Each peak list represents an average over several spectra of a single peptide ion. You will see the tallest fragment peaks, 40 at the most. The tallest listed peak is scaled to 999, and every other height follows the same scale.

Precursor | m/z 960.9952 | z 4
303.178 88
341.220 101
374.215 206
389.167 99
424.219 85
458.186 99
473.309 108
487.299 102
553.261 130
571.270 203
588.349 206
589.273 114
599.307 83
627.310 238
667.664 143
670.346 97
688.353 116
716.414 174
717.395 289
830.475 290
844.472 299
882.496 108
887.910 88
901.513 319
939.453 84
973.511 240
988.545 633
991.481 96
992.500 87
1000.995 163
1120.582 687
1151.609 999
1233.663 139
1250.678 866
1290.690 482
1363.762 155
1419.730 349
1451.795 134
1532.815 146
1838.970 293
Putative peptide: IN[Deamidated]C[Carbamidomethyl]NLQRLDGPVTGN[Deamidated]GKIINELEGIFEGAGWNVIK - 45% / INC[Carbamidomethyl]N[Deamidated]LQRLDGPVTGN[Deamidated]GKIINELEGIFEGAGWNVIK - 15% / INC[Carbamidomethyl]NLQRLDGPVTGN[Deamidated]GKIIN[Deamidated]ELEGIFEGAGWNVIK - 10% / IN[Deamidated]C[Carbamidomethyl]NLQRLDGPVTGNGKIIN[Deamidated]ELEGIFEGAGWNVIK - 10% / other - 20%
The doubt is over which residue is modified.
Fragment matches, assuming the first:
ion	m/z
y21 2+	1151.61
y10	1120.58
y12	1290.69
y13	1419.73
y8	844.47
y9	973.51
y6	716.41
y14	1532.82
y11	1233.66
y4	473.31
internal-IIN	341.22

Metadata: Sample origin: Escherichia coli. Fragmentation by HCD.